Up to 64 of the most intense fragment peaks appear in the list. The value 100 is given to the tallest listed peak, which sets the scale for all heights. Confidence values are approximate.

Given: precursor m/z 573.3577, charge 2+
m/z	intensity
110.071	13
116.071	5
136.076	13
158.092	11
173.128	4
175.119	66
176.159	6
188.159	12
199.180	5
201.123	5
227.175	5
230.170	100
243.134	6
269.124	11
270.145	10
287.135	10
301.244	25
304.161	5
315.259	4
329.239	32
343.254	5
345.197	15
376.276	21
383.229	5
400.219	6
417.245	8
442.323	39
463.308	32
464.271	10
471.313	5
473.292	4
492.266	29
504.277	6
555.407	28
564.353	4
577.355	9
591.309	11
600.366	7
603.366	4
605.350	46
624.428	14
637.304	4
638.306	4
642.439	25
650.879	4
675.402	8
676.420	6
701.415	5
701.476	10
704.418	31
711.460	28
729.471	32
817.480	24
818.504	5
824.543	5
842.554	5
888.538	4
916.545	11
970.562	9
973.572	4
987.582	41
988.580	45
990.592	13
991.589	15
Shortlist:
1) [TMT6plex]-VLLSSLER	99%
Calculated mass: 1144.7019 Da
Measured neutral mass: 1144.701 Da
Order not shown by the fragments: none
Assignments: 175.119: y1, 304.161: y2, 417.245: y3, 504.277: y4, 591.309: y5, 817.480: y7, 329.239: b1, 442.323: b2, 555.407: b3, 642.439: b4, 729.471: b5, 842.554: b6, 158.092: y1-NH3, 287.135: y2-NH3, 400.219: y3-NH3, 624.428: b4-H2O, 711.460: b5-H2O, 824.543: b6-H2O, 301.244: a1, 701.476: a5, 564.353: precursor-H2O++, 230.170: whole tag

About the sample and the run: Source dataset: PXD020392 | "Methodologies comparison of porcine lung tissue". Source organism: Sus scrofa domesticus. Sample conditions: material: lung tissue; tmt mix: control and hydrogen sulfide inhalation lung samples; fraction: fraction 4. The digest was prepared with trypsin. The fragmentation method was HCD, and the measurements were made on Orbitrap Fusion Lumos.